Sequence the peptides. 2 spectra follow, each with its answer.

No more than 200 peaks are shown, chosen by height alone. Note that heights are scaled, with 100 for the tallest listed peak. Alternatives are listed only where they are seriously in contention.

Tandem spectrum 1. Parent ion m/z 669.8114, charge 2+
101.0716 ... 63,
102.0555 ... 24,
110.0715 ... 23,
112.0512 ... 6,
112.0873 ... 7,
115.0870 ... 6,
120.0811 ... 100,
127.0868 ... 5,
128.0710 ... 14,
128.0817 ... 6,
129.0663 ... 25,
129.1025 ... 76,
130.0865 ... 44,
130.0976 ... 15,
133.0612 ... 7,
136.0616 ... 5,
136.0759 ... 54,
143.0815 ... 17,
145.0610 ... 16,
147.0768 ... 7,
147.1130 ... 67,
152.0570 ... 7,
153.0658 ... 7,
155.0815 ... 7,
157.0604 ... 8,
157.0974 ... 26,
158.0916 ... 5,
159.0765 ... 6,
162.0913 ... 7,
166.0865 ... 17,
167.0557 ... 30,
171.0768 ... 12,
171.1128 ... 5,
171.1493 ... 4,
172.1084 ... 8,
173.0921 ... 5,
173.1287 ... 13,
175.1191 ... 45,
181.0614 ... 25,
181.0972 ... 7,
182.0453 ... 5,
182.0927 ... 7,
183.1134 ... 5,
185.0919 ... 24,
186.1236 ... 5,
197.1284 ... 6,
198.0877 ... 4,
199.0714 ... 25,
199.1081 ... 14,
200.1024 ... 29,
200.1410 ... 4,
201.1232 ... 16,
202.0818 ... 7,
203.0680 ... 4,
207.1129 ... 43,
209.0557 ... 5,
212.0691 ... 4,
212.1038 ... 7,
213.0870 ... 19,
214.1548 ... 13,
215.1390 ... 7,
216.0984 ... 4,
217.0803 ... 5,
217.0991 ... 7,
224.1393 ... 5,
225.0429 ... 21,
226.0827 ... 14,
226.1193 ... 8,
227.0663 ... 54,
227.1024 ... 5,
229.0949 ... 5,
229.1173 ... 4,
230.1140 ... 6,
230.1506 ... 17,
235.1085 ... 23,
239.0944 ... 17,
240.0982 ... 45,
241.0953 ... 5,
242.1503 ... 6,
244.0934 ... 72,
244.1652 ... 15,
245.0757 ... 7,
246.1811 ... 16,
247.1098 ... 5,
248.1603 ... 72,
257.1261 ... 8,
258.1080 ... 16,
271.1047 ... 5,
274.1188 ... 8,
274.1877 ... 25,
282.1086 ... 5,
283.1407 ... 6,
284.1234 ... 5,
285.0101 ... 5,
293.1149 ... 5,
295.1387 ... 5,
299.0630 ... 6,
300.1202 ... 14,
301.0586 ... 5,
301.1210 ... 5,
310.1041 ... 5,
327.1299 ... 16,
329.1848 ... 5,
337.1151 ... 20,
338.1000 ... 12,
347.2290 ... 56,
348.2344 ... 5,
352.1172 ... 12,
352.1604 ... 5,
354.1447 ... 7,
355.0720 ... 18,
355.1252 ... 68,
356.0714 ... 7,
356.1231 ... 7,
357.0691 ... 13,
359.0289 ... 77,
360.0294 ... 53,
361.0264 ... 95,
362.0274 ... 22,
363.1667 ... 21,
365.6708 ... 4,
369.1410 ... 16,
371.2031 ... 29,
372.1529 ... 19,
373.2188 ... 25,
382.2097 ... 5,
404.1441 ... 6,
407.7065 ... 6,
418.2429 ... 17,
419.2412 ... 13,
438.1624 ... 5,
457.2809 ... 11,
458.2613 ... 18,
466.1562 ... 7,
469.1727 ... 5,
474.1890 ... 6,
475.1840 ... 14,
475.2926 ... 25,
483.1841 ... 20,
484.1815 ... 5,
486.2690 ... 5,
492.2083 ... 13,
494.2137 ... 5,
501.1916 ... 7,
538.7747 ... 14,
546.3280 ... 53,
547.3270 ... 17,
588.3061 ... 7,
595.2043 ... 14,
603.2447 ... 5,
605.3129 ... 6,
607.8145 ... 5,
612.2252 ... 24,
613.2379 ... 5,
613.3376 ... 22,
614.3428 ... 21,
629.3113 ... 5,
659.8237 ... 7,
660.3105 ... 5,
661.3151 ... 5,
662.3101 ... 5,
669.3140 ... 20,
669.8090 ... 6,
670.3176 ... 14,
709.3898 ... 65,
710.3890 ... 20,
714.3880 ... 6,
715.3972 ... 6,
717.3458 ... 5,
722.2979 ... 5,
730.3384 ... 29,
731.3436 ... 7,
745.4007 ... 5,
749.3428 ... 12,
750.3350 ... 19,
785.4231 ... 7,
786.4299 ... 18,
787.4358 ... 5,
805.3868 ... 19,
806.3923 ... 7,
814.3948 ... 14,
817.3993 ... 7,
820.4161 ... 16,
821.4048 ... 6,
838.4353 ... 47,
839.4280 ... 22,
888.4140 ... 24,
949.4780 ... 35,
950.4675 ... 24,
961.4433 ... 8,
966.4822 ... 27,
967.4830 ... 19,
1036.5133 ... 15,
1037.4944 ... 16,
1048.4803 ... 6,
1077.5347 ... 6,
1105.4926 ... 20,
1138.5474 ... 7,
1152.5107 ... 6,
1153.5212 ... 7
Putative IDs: {"EDQQEYAQVTK": "confident"}
Chemical formula: C56H87N15O23
Identified fragments: 101.0716 is imm. Q | 102.0555 is a(1) | 129.1025 is y(1)-H2O | 130.0865 is y(1)-NH3 | 136.0759 is imm. Y | 147.1130 is y(1) | 217.0803 is a(2) | 227.0663 is b(2)-H2O | 230.1506 is y(2)-H2O | 245.0757 is b(2) | 248.1603 is y(2) | 329.1848 is internal QVT | 347.2290 is y(3) | 348.2344 is y(3) 13C | 355.1252 is b(3)-H2O | 363.1667 is internal YAQ | 372.1529 is internal DQQ | 457.2809 is y(4)-H2O | 458.2613 is y(4)-NH3 | 475.2926 is y(4) | 483.1841 is b(4)-H2O | 492.2083 is internal QEYA | 501.1916 is b(4) | 538.7747 is y(9)-H2O++ | 546.3280 is y(5) | 547.3270 is y(5) 13C | 612.2252 is b(5)-H2O | 669.8090 is p++ | 709.3898 is y(6) | 710.3890 is y(6) 13C | 820.4161 is y(7)-H2O | 821.4048 is y(7)-NH3 | 838.4353 is y(7) | 949.4780 is y(8)-NH3 | 966.4822 is y(8) | 967.4830 is y(8) 13C | 1077.5347 is y(9)-NH3

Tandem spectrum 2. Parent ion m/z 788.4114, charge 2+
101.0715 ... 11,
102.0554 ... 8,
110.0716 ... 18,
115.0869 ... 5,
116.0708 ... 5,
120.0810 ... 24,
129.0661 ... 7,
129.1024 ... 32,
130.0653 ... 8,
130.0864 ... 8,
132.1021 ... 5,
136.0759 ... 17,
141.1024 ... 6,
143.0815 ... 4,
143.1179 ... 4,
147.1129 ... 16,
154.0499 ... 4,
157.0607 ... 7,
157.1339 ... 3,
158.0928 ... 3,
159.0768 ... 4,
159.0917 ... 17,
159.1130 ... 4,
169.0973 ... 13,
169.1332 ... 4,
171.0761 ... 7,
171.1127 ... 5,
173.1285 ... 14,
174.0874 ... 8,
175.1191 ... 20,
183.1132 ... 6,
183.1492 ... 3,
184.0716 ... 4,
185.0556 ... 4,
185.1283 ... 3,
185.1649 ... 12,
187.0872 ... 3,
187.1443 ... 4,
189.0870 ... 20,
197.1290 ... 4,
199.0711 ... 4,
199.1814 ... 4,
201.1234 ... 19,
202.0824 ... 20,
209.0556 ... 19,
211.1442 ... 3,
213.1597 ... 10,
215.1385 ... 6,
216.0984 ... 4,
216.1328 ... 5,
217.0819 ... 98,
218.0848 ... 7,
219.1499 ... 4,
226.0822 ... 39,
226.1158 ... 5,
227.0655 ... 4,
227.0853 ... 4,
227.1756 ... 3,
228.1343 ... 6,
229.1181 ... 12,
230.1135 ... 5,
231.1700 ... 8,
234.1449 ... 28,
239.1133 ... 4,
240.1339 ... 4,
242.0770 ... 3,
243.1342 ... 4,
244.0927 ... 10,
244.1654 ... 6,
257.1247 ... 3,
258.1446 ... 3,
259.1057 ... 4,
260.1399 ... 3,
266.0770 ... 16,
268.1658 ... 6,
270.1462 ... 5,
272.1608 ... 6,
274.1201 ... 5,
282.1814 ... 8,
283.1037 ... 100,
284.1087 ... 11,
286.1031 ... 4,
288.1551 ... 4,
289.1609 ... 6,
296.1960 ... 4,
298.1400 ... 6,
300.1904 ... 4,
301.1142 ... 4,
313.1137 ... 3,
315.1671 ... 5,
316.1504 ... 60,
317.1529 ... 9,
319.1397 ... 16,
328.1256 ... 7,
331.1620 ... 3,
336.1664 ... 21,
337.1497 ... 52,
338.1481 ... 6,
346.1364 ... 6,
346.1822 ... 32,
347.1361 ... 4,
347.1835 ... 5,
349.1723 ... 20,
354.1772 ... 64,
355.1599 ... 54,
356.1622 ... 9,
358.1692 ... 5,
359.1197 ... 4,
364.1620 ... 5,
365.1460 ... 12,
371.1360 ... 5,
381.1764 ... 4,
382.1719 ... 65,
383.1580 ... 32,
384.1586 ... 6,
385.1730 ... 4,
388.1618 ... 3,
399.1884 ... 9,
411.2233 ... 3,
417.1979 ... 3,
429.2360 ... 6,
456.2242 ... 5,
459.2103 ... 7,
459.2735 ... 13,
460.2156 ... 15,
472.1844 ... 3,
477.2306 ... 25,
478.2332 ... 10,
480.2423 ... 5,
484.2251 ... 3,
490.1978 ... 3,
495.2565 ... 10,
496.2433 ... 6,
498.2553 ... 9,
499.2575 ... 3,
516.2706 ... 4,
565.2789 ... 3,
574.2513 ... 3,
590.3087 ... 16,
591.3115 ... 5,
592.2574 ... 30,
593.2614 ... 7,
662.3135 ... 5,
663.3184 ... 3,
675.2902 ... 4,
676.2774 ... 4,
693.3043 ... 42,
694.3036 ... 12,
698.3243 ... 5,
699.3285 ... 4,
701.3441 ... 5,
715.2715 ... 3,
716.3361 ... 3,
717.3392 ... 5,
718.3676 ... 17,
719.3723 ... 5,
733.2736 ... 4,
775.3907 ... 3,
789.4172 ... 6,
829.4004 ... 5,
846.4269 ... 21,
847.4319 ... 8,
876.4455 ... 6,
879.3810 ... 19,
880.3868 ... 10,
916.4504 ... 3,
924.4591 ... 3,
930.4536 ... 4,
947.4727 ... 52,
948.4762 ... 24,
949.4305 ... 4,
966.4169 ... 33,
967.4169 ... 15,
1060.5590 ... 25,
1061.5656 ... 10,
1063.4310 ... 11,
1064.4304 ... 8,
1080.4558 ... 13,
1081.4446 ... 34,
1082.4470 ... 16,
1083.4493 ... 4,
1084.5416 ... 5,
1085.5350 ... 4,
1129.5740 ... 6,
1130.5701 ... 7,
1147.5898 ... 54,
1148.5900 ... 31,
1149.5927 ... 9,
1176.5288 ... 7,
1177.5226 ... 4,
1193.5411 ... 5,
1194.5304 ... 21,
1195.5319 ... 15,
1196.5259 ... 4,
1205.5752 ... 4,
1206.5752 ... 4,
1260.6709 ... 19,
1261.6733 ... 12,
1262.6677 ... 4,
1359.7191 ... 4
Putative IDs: {"SEVLSLTQQMIGNR": "confident"}
Chemical formula: C65H114N20O23S
Identified fragments: 101.0715 is imm. Q | 102.0554 is imm. E | 158.0928 is y(1)-NH3 | 175.1191 is y(1) | 189.0870 is a(2) | 199.0711 is b(2)-H2O | 217.0819 is b(2) | 218.0848 is b(2) 13C | 282.1814 is internal VLS-H2O | 288.1551 is a(3) | 289.1609 is y(2) | 298.1400 is b(3)-H2O | 300.1904 is internal VLS | 316.1504 is b(3) | 317.1529 is b(3) 13C | 346.1822 is y(3) | 347.1835 is y(3) 13C | 411.2233 is b(4)-H2O | 429.2360 is b(4) | 498.2553 is b(5)-H2O | 499.2575 is b(5)-H2O 13C | 516.2706 is b(5) | 590.3087 is y(5) | 591.3115 is y(5) 13C | 701.3441 is y(6)-NH3 | 718.3676 is y(6) | 719.3723 is y(6) 13C | 829.4004 is y(7)-NH3 | 846.4269 is y(7) | 847.4319 is y(7) 13C | 930.4536 is y(8)-NH3 | 947.4727 is y(8) | 948.4762 is y(8) 13C | 1060.5590 is y(9) | 1061.5656 is y(9) 13C | 1129.5740 is y(10)-H2O | 1130.5701 is y(10)-NH3 | 1147.5898 is y(10) | 1148.5900 is y(10) 13C | 1149.5927 is y(10) 13C2 | 1260.6709 is y(11) | 1261.6733 is y(11) 13C | 1262.6677 is y(11) 13C2

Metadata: Sample organism: Drosophila melanogaster. Digested with trypsin. Acquired on Q Exactive with HCD.